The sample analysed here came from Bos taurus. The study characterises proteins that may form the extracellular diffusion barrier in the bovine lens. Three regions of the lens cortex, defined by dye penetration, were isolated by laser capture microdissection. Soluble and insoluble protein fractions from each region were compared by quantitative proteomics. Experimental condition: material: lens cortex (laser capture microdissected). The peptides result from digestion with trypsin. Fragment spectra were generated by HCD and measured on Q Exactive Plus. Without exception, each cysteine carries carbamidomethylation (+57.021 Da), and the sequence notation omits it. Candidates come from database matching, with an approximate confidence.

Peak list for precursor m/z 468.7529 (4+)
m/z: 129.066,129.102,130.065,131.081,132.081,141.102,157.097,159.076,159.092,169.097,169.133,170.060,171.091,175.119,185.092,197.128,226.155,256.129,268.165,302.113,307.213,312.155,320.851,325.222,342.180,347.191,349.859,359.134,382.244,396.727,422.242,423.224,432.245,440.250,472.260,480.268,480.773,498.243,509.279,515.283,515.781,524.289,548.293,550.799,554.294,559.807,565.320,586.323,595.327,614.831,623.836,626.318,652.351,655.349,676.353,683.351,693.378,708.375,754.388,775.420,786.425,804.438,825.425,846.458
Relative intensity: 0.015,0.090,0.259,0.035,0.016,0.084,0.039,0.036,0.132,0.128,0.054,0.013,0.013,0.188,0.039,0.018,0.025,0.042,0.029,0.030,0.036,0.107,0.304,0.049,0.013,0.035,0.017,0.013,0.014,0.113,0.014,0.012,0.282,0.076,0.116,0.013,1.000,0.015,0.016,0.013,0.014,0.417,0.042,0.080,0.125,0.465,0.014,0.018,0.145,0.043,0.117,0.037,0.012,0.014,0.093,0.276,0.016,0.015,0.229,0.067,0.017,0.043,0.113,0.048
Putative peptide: KPVDWGAASPAVQSFRR (firm)
Elemental formula: C84H130N26O23 | Calculated monoisotopic mass: 1870.9802 Da | Error: +1.2 ppm | Cleavages seen: 13 of 16 | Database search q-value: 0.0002 | Neutral mass: 1870.982 Da | Order not shown by the fragments: K1-P2, S14-R16
Fragment ions:
ion	m/z
y1	175.119
y4	565.320
y5	693.378
y5^2+	347.191
y6^2+	396.727
y7^2+	432.245
y8^2+	480.773
y8^3+	320.851
y9^2+	524.289
y9^3+	349.859
y10^2+	559.807
y11^2+	595.327
y12^2+	623.836
b2	226.155
b3	325.222
b4	440.250
b6	683.351
b6^2+	342.180
b7	754.388
b8	825.425
y4-NH3	548.293
y5-NH3	676.353
y6-NH3	775.420
y7-NH3	846.458
y8-NH3^2+	472.260
y9-H2O^2+	515.283
y10-H2O^2+	550.799
y11-H2O^2+	586.323
y12-H2O^2+	614.831
b3-H2O	307.213
b4-H2O	422.242
b4-NH3	423.224
GA internal	129.066
AS-CO internal	131.081
PA-CO internal	141.102
SP-CO internal	157.097
AS internal	159.076
PA internal	169.097
PV-CO internal	169.133
SP internal	185.092
PV internal	197.128
ASP internal	256.129
PAV internal	268.165
DW internal	302.113
PVD internal	312.155
DWG internal	359.134
imm(W)	159.092
y9-H2O^2+ iso1	515.781